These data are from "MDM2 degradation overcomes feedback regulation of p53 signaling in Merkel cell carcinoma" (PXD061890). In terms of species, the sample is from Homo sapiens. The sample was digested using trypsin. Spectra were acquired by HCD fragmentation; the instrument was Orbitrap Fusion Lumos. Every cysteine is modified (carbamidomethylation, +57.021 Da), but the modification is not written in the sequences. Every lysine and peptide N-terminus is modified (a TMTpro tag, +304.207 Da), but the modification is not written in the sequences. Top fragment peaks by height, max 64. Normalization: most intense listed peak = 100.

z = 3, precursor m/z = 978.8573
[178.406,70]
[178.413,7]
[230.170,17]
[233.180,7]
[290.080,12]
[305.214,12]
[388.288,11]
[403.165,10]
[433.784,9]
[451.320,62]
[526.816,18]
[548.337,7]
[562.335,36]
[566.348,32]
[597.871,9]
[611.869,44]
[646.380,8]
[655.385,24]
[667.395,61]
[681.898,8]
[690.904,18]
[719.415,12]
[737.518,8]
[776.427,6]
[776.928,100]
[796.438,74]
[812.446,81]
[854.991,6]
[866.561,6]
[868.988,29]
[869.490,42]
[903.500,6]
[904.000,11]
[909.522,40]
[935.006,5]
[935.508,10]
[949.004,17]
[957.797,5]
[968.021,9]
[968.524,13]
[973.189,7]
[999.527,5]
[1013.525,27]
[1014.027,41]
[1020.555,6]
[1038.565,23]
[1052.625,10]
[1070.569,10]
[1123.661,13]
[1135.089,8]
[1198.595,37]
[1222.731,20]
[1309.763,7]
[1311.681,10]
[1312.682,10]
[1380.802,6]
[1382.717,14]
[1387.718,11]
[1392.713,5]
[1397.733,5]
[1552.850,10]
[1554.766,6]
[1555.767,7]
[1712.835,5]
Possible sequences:
1. KEGEAVSAGDALCEIETDK (confidence 99%)
Error: +0.9 ppm | Explained intensity: 81% | Cleavages seen: 17 of 18 | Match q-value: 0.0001 | Protein: Pyruvate dehydrogenase protein X component, mitochondrial (PDHX, O00330) | Location: 79-97 | Taxon: Homo sapiens | Precursor neutral mass: 2933.550 Da | Order not shown by the fragments: G3-E4
Interpreted peaks: 451.32 (y1), 566.35 (y2), 667.40 (y3), 796.44 (y4), 909.52 (y5), 1038.57 (y6), 1198.60 (y7), 1311.68 (y8), 1382.72 (y9), 1554.77 (y11), 1712.84 (y13), 737.52 (b1), 866.56 (b2), 433.78 (b2^2+), 1052.63 (b4), 526.82 (b4^2+), 1123.66 (b5), 562.34 (b5^2+), 1222.73 (b6), 611.87 (b6^2+), 1309.76 (b7), 655.39 (b7^2+), 1380.80 (b8), 690.90 (b8^2+), 719.42 (b9^2+), 1552.85 (b10), 776.93 (b10^2+), 812.45 (b11^2+), 868.99 (b12^2+), 949.00 (b13^2+), 1013.53 (b14^2+), 548.34 (y2-18), 1020.56 (y6-18), 646.38 (b7-18^2+), 681.90 (b8-18^2+), 973.19 (p-17^3+), 290.08 (internal-CE), 403.17 (internal-LCE), 305.21 (tag ion), 869.49 (b12^2+ isotope), 1014.03 (b14^2+ isotope), 1312.68 (y8 isotope), 1555.77 (y11 isotope)